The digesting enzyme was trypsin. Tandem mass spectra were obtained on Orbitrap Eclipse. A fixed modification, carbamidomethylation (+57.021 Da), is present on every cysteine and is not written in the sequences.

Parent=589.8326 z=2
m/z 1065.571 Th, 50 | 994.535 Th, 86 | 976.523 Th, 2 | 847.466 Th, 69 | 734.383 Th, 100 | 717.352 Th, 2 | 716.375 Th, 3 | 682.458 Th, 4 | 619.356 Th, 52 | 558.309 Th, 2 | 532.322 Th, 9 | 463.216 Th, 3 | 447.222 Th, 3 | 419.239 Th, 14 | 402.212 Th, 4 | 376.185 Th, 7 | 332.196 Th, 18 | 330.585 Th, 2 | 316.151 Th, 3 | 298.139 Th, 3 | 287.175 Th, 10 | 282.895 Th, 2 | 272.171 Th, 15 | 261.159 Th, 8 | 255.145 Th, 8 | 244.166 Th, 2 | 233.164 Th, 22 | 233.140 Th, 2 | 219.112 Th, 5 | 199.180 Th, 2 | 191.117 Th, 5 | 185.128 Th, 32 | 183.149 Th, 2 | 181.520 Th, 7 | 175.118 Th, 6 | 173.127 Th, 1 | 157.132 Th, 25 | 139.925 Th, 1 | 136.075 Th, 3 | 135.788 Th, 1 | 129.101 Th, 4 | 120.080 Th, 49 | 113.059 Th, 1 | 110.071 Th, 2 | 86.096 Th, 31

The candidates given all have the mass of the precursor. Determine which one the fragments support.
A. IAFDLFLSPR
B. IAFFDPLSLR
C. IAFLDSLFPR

Answer: C
b and y ions that find a matching peak: 9 for A, 6 for B and 11 for C.

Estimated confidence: 99%
Ion assignments: 86.10 [L/I immonium]; 120.08 [F immonium]; 157.13 [a2]; 175.12 [y1]; 185.13 [b2]; 191.12 [internal-AF-CO]; 219.11 [internal-AF]; 233.16 [internal-FL-CO]; 255.15 [y2-NH3]; 261.16 [internal-FL]; 272.17 [y2]; 298.14 [internal-LDS-H2O]; 316.15 [internal-LDS]; 332.20 [b3]; 376.19 [internal-FLD]; 402.21 [y3-NH3]; 419.24 [y3]; 447.22 [internal-AFLD]; 463.22 [internal-FLDS]; 532.32 [y4]; 619.36 [y5]; 716.38 [y6-H2O]; 717.35 [y6-NH3]; 734.38 [y6]; 847.47 [y7]; 976.52 [y8-H2O]; 994.54 [y8]; 1065.57 [y9]